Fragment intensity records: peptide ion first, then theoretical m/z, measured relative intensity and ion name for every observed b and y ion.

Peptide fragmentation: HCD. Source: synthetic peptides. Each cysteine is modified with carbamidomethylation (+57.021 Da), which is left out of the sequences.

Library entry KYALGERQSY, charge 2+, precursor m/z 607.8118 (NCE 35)
182.081:0.27 (y1)|269.113:0.03 (y2)
292.166:0.12 (b2)|363.203:0.08 (b3)
476.287:0.03 (b4)|517.275:0.07 (b9^2)
553.273:0.12 (y4)|682.315:0.05 (y5)
739.337:0.47 (y6)|852.421:0.35 (y7)
923.458:1.00 (y8)|1086.521:0.58 (y9)

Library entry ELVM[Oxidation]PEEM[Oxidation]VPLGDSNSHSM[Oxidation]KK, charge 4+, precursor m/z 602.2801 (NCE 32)
147.113:0.07 (y1)|243.134:0.07 (b2)
275.208:0.02 (y2)|342.202:0.05 (b3)
439.547:0.28 (y12^3)|467.724:0.05 (y8^2)
489.238:0.13 (b4)|509.275:0.05 (y4)
553.748:0.28 (y10^2)|610.290:0.20 (y11^2)
639.961:0.05 (y17^3)|646.334:0.02 (y5)
658.817:1.00 (y12^2)|708.351:0.05 (y13^2)
715.333:0.03 (b6)|733.366:0.04 (y6)
781.869:0.04 (y14^2)|844.376:0.11 (b7)
846.390:0.03 (y15^2)|934.441:0.06 (y8)
991.411:0.16 (b8)|1090.479:0.05 (b9)
1106.490:0.09 (y10)|1316.626:0.03 (y12)

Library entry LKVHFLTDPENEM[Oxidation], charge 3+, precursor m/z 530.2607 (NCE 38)
166.053:1.00 (y1)|239.660:0.01 (b4^2)
242.186:0.08 (b2)|295.096:0.07 (y2)
313.195:0.05 (b5^2)|341.255:0.05 (b3)
369.737:0.07 (b6^2)|409.139:0.03 (y3)
420.261:0.04 (b7^2)|477.774:0.27 (b8^2)
478.314:0.13 (b4)|526.300:0.07 (b9^2)
590.822:0.04 (b10^2)|625.382:0.15 (b5)
635.234:0.03 (y5)|738.466:0.07 (b6)
839.514:0.04 (b7)|954.541:0.20 (b8)
1180.636:0.03 (b10)

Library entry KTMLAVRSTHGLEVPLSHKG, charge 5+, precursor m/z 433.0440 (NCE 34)
171.100:0.03 (y3^2)|204.134:0.54 (y2)
214.616:0.09 (y4^2)|230.150:0.04 (b2)
273.159:0.01 (b5^2)|319.685:0.39 (y6^2)
341.193:0.33 (y3)|369.219:0.05 (y7^2)
375.878:0.08 (b10^3)|394.885:0.32 (b11^3)
428.225:0.92 (y4)|432.580:0.16 (b12^3)
433.740:0.05 (y8^2)|474.274:0.03 (b4)
475.594:1.00 (b13^3)|494.784:0.03 (b9^2)
508.617:0.13 (b14^3)|518.793:0.05 (y10^2)
541.309:0.23 (y5)|545.312:0.03 (b5)
563.313:0.16 (b10^2)|591.824:0.29 (b11^2)
601.008:0.03 (y17^3)|638.362:0.29 (y6)
648.366:0.16 (b12^2)|678.370:0.01 (y19^3)
712.888:0.44 (b13^2)|737.430:0.03 (y7)
759.413:0.02 (y14^2)|762.422:0.02 (b14^2)
866.473:0.02 (y8)

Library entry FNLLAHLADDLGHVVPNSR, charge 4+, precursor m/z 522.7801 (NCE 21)
262.119:0.31 (b2)|375.203:0.06 (b3)
404.725:0.03 (y7^2)|473.247:0.16 (y4)
488.287:0.02 (b4)|489.778:0.11 (y9^2)
498.269:0.10 (b9^2)|506.268:0.03 (b14^3)
510.599:0.04 (y14^3)|534.278:0.41 (y15^3)
539.291:0.03 (b15^3)|547.291:0.02 (y10^2)
555.783:0.02 (b10^2)|571.973:0.46 (y16^3)
572.315:0.47 (y5)|604.805:0.05 (y11^2)
609.656:1.00 (b17^3)|640.323:0.09 (y12^2)
640.835:0.04 (b12^2)|647.682:0.51 (y18^3)
671.383:0.04 (y6)|696.865:0.10 (y13^2)
800.913:0.02 (y15^2)

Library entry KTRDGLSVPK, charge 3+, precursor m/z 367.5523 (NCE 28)
147.113:0.33 (y1)|215.637:0.03 (y4^2)
244.166:1.00 (y2)|251.143:0.04 (b4^2)
336.195:0.04 (b6^2)|343.234:0.04 (y3)
379.711:0.16 (b7^2)|429.246:0.17 (b8^2)
430.266:0.18 (y4)|436.253:0.04 (y8^2)
477.772:0.07 (b9^2)|486.777:0.68 (y9^2)
600.372:0.04 (y6)|671.383:0.04 (b6)
758.416:0.13 (b7)|857.484:0.07 (b8)

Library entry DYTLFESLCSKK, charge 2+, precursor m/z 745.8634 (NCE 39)
147.113:0.42 (y1)|275.208:0.26 (y2)
279.098:1.00 (b2)|362.240:0.31 (y3)
380.145:0.88 (b3)|499.752:0.08 (y8^2)
522.270:0.51 (y4)|635.354:0.23 (y5)
722.387:0.58 (y6)|851.429:0.64 (y7)
998.498:0.88 (y8)|1111.582:0.27 (y9)
1212.629:0.15 (y10)

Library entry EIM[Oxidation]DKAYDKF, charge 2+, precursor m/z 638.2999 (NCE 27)
166.086:0.40 (y1)|243.134:0.40 (b2)
294.181:0.80 (y2)|390.169:0.20 (b3)
409.208:0.40 (y3)|517.237:1.00 (y8^2)
555.760:0.70 (b9^2)|572.271:0.30 (y4)
573.779:0.50 (y9^2)|643.309:0.40 (y5)
704.328:0.20 (b6)|771.404:0.30 (y6)
867.392:0.20 (b7)|886.430:0.40 (y7)
982.419:0.50 (b8)|1033.466:0.50 (y8)

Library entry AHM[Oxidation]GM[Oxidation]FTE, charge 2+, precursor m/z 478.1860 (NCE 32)
148.060:1.00 (y1)|209.103:0.59 (b2)
249.108:0.53 (y2)|280.601:0.10 (b5^2)
356.139:0.17 (b3)|404.659:0.22 (b7^2)
413.160:0.24 (b4)|560.196:0.79 (b5)
707.264:0.37 (b6)

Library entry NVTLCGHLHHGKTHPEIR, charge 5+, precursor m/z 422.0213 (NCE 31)
175.119:0.23 (y1)|214.119:0.10 (b2)
257.653:0.90 (y4^2)|288.203:0.56 (y2)
313.179:0.01 (y8^3)|326.182:0.12 (y5^2)
358.865:0.22 (y9^3)|376.706:0.06 (y6^2)
404.551:0.05 (y10^3)|417.246:0.36 (y3)
440.754:0.04 (y7^2)|442.246:0.06 (y11^3)
469.264:0.25 (y8^2)|487.932:0.13 (y12^3)
506.939:0.29 (y13^3)|514.298:1.00 (y4)
537.794:0.39 (y9^2)|560.283:0.72 (y14^3)
597.978:0.07 (y15^3)|606.323:0.20 (y10^2)
651.357:0.17 (y5)|662.865:0.11 (y11^2)
731.395:0.05 (y12^2)|752.405:0.21 (y6)
759.905:0.07 (y13^2)|880.500:0.05 (y7)
937.521:0.15 (y8)|1074.580:0.05 (y9)

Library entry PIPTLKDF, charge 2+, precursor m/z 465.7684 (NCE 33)
166.086:0.33 (y1)|211.144:0.41 (b2)
281.113:0.05 (y2)|360.700:0.43 (y6^2)
409.208:0.46 (y3)|522.292:0.21 (y4)
623.340:0.21 (y5)|720.393:1.00 (y6)
833.477:0.02 (y7)

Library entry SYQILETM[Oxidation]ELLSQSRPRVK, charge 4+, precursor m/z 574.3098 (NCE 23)
147.113:0.03 (y1)|251.103:0.37 (b2)
379.161:0.34 (b3)|435.767:0.04 (y7^2)
479.283:0.34 (y8^2)|487.273:0.21 (y12^3)
492.245:0.28 (b4)|520.956:0.63 (y13^3)
535.825:0.98 (y9^2)|563.970:0.33 (y14^3)
592.367:0.55 (y10^2)|601.665:0.66 (y15^3)
605.329:0.22 (b5)|639.359:0.62 (y16^3)
656.888:1.00 (y11^2)|682.045:0.64 (y17^3)
730.406:0.35 (y12^2)|734.372:0.17 (b6)
736.400:0.05 (y18^3)|780.930:0.26 (y13^2)
835.420:0.05 (b7)|845.451:0.18 (y14^2)
901.993:0.20 (y15^2)|1111.498:0.09 (b9)